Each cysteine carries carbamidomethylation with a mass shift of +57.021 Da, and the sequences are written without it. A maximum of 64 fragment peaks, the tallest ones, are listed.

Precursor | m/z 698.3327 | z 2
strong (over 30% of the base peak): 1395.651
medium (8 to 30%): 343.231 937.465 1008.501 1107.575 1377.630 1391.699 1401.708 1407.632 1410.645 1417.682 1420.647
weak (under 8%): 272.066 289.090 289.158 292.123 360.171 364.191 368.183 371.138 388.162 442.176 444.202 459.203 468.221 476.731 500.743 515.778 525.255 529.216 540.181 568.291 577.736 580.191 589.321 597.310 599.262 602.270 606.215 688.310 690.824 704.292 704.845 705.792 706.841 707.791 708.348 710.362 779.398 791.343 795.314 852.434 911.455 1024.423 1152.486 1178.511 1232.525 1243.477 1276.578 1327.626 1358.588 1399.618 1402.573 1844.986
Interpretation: CQVASAASYDPVK (very high)
Modified residues: only the fixed ones
Elemental formula: C59H94N16O21S
Calculated mass: 1394.6500 Da
Cleavages seen: 6 of 12
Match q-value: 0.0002
Protein match: Anaphase-promoting complex subunit 5 (Anapc5, Q8BTZ4)
Species: Mus musculus
Measured neutral mass: 1394.651 Da
Interpreted peaks: b2-NH3 272.066, y3 343.231, a3 360.171, b3-NH3 371.138, b3 388.162, b4-NH3 442.176, b4 459.203, b5-NH3 529.216, b6-H2O 599.262, b7 688.310, y6 708.348, y7 779.398, y9 937.465, y10 1008.501, y11 1107.575, b12-NH3 1232.525, p 1395.651

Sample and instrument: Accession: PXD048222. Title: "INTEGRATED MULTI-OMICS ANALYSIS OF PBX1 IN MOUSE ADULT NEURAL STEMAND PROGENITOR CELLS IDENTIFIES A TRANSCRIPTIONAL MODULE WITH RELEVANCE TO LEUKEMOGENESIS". The sample is from Mus musculus. Cleaved with trypsin. Spectra from timsTOF Pro 2. Multiply charged fragments may be listed at their singly charged m/z, since the data were charge-deconvoluted.